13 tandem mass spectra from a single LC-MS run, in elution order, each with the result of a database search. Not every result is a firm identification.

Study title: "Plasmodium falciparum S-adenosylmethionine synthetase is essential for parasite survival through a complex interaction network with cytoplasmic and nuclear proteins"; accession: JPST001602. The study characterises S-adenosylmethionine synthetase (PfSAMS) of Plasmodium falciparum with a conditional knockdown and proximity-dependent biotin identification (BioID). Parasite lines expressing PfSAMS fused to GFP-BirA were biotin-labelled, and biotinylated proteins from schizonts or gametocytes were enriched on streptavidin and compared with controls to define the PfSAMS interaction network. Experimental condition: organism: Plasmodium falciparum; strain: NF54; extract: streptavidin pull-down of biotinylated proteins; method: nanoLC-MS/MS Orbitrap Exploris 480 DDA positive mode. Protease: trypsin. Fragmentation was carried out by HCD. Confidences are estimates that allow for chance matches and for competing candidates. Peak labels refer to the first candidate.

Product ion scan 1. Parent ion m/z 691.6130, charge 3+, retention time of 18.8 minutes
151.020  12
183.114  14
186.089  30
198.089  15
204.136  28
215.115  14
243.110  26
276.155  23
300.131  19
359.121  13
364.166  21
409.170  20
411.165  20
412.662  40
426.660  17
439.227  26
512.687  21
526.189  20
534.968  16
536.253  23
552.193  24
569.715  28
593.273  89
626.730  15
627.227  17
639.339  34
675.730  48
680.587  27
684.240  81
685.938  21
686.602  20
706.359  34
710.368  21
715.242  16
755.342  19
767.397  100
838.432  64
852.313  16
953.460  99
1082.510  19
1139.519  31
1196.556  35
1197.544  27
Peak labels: 204.136 [y_2]; 364.166 [y_3]; 426.660 [b_7++]; 512.687 [b_9++]; 536.253 [y_5]; 552.193 [b_5]; 569.715 [b_10++]; 593.273 [y_6]; 626.730 [b_11++]; 627.227 [b_11++ isotope]; 675.730 [b_12-NH3++]; 684.240 [b_12++]; 685.938 [precursor-NH3+++]; 706.359 [y_7]; 852.313 [b_7]
Likeliest peptide: C(+39.99)GVHDYHGDNNDLGTAC(+57.02)GK
Confidence: fair, 70%
Other possibilities: none in contention

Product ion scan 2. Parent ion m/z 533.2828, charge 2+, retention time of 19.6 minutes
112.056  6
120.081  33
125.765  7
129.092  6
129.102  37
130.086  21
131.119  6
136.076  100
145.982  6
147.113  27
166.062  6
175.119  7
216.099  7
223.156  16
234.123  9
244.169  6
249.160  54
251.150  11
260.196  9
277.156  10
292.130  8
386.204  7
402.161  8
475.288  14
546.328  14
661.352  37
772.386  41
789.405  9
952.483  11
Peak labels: 129.102 [y_1-H2O]; 130.086 [y_1-NH3]; 136.076 [imm. Y]; 147.113 [y_1]; 216.099 [internal-SQ]; 249.160 [a_2]; 260.196 [y_2]; 277.156 [b_2]; 292.130 [internal-YQ]; 386.204 [y_7-H2O++]; 402.161 [internal-QN(+0.98)AS]; 475.288 [y_4]; 546.328 [y_5]; 661.352 [y_6]; 772.386 [y_7-NH3]; 789.405 [y_7]; 952.483 [y_8]
Likeliest peptide: LYQN(+0.98)ASQIK
Confidence: firm, 99%
Other possibilities: none in contention
Modified residues: deamidation on N4
Molecular formula: C47H76N12O16
Order not fixed by the main ion series: S6-Q7

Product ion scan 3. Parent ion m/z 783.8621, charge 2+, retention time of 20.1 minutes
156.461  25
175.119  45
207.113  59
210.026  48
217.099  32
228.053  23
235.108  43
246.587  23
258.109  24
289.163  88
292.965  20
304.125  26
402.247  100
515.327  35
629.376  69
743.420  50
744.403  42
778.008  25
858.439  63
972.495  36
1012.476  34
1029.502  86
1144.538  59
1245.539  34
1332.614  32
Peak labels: 175.119 [y_1]; 207.113 [a_2]; 217.099 [b_2-H2O]; 235.108 [b_2]; 289.163 [y_2]; 304.125 [b_3-H2O]; 402.247 [y_3]; 515.327 [y_4]; 629.376 [y_5]; 744.403 [y_6]; 858.439 [y_7]; 972.495 [y_8]; 1012.476 [y_9-NH3]; 1029.502 [y_9]; 1144.538 [y_10]; 1332.614 [y_12]
Likeliest peptide: FSSTDGNNN(+0.98)NIINR
Confidence: fair, 70%
Other possibilities: FSSTDGNN(+0.98)NNIINR (speculative, 25%)

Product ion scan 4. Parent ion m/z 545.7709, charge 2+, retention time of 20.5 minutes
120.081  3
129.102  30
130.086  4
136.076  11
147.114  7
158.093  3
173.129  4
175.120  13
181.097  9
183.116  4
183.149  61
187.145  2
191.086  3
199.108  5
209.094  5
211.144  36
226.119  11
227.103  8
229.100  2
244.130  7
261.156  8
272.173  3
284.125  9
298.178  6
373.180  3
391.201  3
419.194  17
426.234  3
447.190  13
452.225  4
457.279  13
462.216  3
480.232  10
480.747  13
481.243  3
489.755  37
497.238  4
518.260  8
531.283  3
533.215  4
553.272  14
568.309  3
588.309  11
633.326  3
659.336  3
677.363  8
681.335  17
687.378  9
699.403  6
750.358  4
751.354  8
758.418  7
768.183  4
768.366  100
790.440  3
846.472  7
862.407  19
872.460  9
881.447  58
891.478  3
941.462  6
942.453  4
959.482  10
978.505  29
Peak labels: 158.093 [y_1-NH3]; 175.120 [y_1]; 191.086 [a_2]; 588.309 [y_5]; 687.378 [y_6]; 758.418 [y_7]; 872.460 [y_8]; 942.453 [y_9-NH3]; 959.482 [y_9]
Likeliest peptide: MSNAVDNLAR
Confidence: good, 90%
Other possibilities: none in contention
Modified residues: none
Molecular formula: C43H75N15O16S
Order not fixed by the main ion series: D6-A9

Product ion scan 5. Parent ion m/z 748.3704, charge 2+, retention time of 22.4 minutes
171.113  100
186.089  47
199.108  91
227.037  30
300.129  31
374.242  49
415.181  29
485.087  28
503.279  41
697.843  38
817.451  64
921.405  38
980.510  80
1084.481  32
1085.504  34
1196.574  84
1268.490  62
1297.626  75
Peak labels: 171.113 [a_2]; 199.108 [b_2]; 374.242 [y_3]; 415.181 [internal-PTSE]; 503.279 [y_4]; 697.843 [y_12++]; 817.451 [y_7]; 980.510 [y_8]; 1196.574 [y_10]; 1297.626 [y_11]
Likeliest peptide: TPTSEYTNVENIK
Confidence: firm, 99%
Other possibilities: none in contention
Modified residues: none
Molecular formula: C64H102N16O25
Order not fixed by the main ion series: S4-E5, T7-V9, N11-K13

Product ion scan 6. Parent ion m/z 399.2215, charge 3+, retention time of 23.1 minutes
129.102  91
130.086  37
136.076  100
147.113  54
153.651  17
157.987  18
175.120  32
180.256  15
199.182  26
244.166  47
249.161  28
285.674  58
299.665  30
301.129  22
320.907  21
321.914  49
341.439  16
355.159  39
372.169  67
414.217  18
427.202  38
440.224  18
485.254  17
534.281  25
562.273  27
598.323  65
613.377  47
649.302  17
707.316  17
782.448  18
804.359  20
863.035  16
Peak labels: 129.102 [y_1-H2O]; 130.086 [y_1-NH3]; 136.076 [imm. Y]; 147.113 [y_1]; 244.166 [y_2]; 372.169 [b_3]; 414.217 [internal-YHL]; 485.254 [b_4]
Likeliest peptide: AYHLLPEQPK
Confidence: firm, 99%
Other possibilities: none in contention
Modified residues: none
Molecular formula: C56H86N14O15
Order not fixed by the main ion series: A1-H3, L5-Q8

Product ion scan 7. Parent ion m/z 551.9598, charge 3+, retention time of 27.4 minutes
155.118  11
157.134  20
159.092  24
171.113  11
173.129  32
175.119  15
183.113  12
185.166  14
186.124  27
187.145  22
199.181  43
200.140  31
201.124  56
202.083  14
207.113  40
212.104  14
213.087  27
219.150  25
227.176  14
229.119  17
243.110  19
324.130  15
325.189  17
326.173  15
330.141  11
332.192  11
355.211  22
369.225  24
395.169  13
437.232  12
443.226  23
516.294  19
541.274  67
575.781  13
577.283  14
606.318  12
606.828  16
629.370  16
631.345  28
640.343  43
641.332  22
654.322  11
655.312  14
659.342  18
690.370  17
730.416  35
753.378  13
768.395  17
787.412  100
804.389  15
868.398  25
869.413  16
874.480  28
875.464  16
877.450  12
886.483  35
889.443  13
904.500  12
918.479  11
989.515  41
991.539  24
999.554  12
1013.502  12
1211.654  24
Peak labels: 173.129 [a_2]; 183.113 [b_2-H2O]; 200.140 [y_2-H2O]; 201.124 [b_2]; 324.130 [internal-GEH]; 326.173 [internal-PN(+0.98)L]; 330.141 [internal-SNQ]; 355.211 [y_3]; 395.169 [internal-GEHA]; 443.226 [b_4]; 541.274 [y_5]; 606.318 [y_11++]; 640.343 [y_6]; 655.312 [b_6]; 768.395 [b_7]; 787.412 [y_7]; 886.483 [y_8]; 999.554 [y_9]; 1211.654 [y_11]
Likeliest peptide: LSNQPN(+0.98)LVFVGEHAK
Confidence: good, 95%
Other possibilities: none in contention
Modified residues: deamidation on N6
Molecular formula: C74H116N20O23
Order not fixed by the main ion series: L1-S2, N3-Q4, P5-N6, G11-E12, H13-K15

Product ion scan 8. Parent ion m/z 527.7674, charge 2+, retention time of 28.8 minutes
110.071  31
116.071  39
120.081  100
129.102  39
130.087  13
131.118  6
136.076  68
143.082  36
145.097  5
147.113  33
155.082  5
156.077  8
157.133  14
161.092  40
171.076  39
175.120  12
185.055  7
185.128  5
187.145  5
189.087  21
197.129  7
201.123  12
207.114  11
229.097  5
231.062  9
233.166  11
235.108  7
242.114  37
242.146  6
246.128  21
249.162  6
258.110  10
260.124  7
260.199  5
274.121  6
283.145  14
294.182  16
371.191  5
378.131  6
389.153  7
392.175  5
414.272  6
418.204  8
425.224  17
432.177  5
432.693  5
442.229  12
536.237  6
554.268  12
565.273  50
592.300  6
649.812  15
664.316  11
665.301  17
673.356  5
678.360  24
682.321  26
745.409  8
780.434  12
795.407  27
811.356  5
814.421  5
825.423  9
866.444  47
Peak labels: 120.081 [imm. F]; 129.102 [y_1-H2O]; 130.087 [y_1-NH3]; 147.113 [y_1]; 157.133 [internal-AI-CO]; 161.092 [a_2]; 171.076 [b_2-H2O]; 185.128 [internal-AI]; 189.087 [b_2]; 242.114 [b_3-H2O]; 258.110 [internal-QE]; 260.124 [b_3]; 294.182 [y_2]; 371.191 [internal-IQE]; 425.224 [y_3]; 442.229 [internal-AIQE]; 554.268 [y_4]; 664.316 [y_5-H2O]; 665.301 [y_5-NH3]; 682.321 [y_5]; 795.407 [y_6]; 866.444 [y_7]
Likeliest peptide: STAIQEMFK
Confidence: firm, 99%
Other possibilities: none in contention
Modified residues: none
Molecular formula: C46H75N11O15S
Order not fixed by the main ion series: S1-T2

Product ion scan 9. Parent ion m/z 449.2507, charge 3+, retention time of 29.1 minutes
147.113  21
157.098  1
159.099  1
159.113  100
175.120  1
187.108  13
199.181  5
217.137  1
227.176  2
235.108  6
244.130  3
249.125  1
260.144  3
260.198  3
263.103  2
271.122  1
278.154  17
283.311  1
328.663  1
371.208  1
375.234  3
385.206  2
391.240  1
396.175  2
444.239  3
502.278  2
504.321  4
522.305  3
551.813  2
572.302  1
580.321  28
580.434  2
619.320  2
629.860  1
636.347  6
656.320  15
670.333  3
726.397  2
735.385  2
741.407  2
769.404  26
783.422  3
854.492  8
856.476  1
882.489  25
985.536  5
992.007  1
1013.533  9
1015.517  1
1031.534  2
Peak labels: 147.113 [y_1]; 157.098 [internal-VG]; 159.113 [a_2]; 187.108 [b_2]; 199.181 [internal-LI-CO]; 227.176 [internal-LI]; 244.130 [b_3]; 260.144 [y_2-H2O]; 278.154 [y_2]; 391.240 [y_3]; 444.239 [internal-GVMR]; 502.278 [y_8++]; 504.321 [y_4]; 551.813 [y_9++]; 580.321 [y_10++]; 629.860 [y_11++]; 854.492 [y_7-H2O]; 985.536 [y_8-H2O]
Likeliest peptide: SVGVMRPDLIMK
Confidence: firm, 99%
Other possibilities: none in contention
Modified residues: none
Molecular formula: C58H104N16O16S2
Order not fixed by the main ion series: M5-D8

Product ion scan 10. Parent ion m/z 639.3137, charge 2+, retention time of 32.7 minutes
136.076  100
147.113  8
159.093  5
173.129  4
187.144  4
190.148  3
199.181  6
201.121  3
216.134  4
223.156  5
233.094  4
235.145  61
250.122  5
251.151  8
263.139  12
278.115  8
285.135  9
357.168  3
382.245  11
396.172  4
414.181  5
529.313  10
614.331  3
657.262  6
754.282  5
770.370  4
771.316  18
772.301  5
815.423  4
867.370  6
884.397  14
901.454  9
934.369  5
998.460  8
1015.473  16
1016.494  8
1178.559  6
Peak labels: 136.076 [imm. Y]; 223.156 [internal-HI-CO]; 235.145 [a_2]; 251.151 [internal-HI]; 263.139 [b_2]; 278.115 [internal-YN]; 285.135 [internal-FH]; 382.245 [y_3]; 414.181 [internal-EFH]; 529.313 [y_4]; 884.397 [y_7-NH3]; 901.454 [y_7]; 998.460 [y_8-NH3]; 1015.473 [y_8]; 1178.559 [y_9]
Likeliest peptide: VYNNEEFHIL
Confidence: firm, 99%
Other possibilities: none in contention
Modified residues: none
Molecular formula: C59H84N14O18
Order not fixed by the main ion series: N4-E6, H8-L10

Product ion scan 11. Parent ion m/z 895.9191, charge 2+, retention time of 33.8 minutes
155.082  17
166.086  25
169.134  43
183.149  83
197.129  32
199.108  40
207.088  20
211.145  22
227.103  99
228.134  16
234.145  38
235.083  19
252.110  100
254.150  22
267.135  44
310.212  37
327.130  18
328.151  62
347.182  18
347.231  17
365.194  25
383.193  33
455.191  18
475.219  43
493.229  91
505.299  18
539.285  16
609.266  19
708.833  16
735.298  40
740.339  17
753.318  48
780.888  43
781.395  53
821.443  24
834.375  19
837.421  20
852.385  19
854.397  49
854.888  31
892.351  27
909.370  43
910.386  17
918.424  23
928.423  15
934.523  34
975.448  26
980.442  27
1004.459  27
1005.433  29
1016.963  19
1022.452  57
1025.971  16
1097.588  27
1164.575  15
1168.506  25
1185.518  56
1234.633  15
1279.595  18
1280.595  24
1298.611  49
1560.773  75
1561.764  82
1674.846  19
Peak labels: 166.086 [y_1]; 267.135 [y_2]; 328.151 [internal-PET]; 455.191 [b_7++]; 475.219 [y_4-H2O]; 493.229 [y_4]; 892.351 [b_7-NH3]; 909.370 [b_7]; 1005.433 [b_8-NH3]; 1022.452 [b_8]; 1185.518 [b_9]; 1280.595 [b_10-H2O]; 1298.611 [b_10]
Likeliest peptide: QEHQEEQIYLPETF
Confidence: good, 90%
Other possibilities: none in contention
Modified residues: none
Molecular formula: C80H115N19O28
Order not fixed by the main ion series: Q1-Q7, P11-E12

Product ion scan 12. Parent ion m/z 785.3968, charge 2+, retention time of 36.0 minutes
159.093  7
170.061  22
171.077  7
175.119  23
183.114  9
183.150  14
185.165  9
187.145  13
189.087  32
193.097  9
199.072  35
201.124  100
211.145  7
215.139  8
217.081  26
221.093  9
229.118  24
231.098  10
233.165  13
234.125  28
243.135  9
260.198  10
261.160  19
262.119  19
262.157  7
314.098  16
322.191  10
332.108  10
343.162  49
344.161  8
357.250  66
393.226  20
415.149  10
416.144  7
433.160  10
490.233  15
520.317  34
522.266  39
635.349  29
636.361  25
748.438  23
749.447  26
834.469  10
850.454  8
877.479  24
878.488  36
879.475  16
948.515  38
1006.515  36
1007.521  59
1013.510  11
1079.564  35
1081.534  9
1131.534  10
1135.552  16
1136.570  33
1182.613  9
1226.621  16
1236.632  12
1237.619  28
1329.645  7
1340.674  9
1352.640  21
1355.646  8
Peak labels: 201.124 [a_2]; 229.118 [b_2]; 260.198 [y_2]; 343.162 [b_3]; 357.250 [y_3]; 490.233 [b_4]; 520.317 [y_4]; 834.469 [y_7]; 948.515 [y_8]; 1079.564 [y_9]; 1226.621 [y_10]; 1340.674 [y_11]
Likeliest peptide: DINFMNSNIYPIK as its M+1 isotope
Confidence: firm, 99%
Other possibilities: none in contention
Modified residues: none
Molecular formula: C71H109N17O21S
Order not fixed by the main ion series: D1-I2, S7-I9, I12-K13

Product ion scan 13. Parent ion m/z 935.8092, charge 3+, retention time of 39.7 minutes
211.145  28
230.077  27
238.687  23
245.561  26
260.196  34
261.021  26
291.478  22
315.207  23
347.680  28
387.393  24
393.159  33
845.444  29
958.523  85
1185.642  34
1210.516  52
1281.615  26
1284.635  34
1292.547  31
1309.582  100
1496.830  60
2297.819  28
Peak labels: 211.145 [internal-PL]; 230.077 [b_2]; 260.196 [y_2]; 845.444 [y_7]; 958.523 [y_8]; 1185.642 [y_10]; 1210.516 [b_11]; 1292.547 [b_12-NH3]; 1309.582 [b_12]; 1496.830 [y_13]
Likeliest peptide: NN(+0.98)SVQGHNTEQVPLTNIIDNINEIK
Confidence: tentative, 50%
Other possibilities: N(+0.98)NSVQGHNTEQVPLTNIIDNINEIK (speculative, 35%)